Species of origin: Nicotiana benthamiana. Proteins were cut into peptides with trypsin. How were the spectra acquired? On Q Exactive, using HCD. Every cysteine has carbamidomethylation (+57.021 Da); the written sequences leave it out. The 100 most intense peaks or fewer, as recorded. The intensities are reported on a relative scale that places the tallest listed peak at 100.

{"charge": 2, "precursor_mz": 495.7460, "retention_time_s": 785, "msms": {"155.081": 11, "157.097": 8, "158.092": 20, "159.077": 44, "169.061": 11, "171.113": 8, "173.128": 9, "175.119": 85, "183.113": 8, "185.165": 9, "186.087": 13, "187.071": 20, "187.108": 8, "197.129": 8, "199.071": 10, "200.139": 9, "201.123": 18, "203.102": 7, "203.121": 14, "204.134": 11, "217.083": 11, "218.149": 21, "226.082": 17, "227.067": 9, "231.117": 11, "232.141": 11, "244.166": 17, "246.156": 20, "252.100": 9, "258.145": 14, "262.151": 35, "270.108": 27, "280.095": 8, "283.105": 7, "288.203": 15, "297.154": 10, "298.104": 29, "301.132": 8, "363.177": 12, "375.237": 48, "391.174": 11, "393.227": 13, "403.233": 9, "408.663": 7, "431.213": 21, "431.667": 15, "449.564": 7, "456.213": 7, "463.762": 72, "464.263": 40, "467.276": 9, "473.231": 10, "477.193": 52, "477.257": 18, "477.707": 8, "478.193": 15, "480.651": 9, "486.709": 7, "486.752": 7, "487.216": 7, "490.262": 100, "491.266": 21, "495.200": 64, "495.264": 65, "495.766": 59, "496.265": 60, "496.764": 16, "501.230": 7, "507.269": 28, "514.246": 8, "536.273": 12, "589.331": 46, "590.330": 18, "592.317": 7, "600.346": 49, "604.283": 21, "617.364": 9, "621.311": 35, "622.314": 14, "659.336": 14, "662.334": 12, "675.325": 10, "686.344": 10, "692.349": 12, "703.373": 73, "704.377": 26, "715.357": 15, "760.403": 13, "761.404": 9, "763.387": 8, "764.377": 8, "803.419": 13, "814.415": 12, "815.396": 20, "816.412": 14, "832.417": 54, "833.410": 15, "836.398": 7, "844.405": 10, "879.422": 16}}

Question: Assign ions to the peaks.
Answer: 175.119 = y1; 262.151 = y2; 375.237 = y3; 490.262 = y4; 589.331 = y5; 703.373 = y6; 832.417 = y7; 159.077 = b2; 501.230 = b5; 158.092 = y1-NH3; 473.231 = y4-NH3; 686.344 = y6-NH3; 815.396 = y7-NH3; 270.108 = b3-H2O; 491.266 = y4 isotope; 590.330 = y5 isotope; 704.377 = y6 isotope

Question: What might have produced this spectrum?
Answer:
1. GTENVDISR (99%)

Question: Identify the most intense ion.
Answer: The ion observed at m/z 490.262 is y4. It represents the last 4 residues (DISR), charge 1+.

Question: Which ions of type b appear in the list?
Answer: b2 and b5.